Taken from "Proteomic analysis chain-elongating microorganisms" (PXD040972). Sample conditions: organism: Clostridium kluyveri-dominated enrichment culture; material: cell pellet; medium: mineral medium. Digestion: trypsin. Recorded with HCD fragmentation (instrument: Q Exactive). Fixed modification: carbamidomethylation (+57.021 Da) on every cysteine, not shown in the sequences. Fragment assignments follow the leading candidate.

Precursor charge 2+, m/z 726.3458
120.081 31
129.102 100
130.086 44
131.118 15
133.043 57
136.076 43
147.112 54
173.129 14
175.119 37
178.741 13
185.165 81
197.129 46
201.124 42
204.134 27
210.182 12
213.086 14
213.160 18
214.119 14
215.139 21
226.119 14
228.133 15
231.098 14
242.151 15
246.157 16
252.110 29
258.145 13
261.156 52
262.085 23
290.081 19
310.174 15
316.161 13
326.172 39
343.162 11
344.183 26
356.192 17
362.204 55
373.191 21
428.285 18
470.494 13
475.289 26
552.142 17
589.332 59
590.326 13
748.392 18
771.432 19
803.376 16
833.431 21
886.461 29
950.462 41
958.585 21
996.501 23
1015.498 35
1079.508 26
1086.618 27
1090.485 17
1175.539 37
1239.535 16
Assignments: 129.102 y1-18 | 185.165 a2 | 589.332 y6 | 133.043 imm(C(cam)) | 362.204 y4 | 147.112 y1 | 261.156 y3 | 130.086 y1-17 | 950.462 y9 | 1175.539 y11-64 | 886.461 y9-64 | 204.134 y2 | 475.289 y5 | 1079.508 y10 | 373.191 b3 | 771.432 y8-64 | 213.160 b2 | 552.142 internal CEDM(ox) | 1090.485 b9 | 1239.535 y11
ID: VLCEDM(ox)VNLTGGK (99%)
Modifications: oxidation on M6
Molecular formula: C59H102N16O22S2
Monoisotopic mass: 1450.6796 Da
Precursor mass error: -1.8 ppm
Share of listed intensity explained: 50%
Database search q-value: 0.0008
Order taken from the database: V1-L2, D5-V7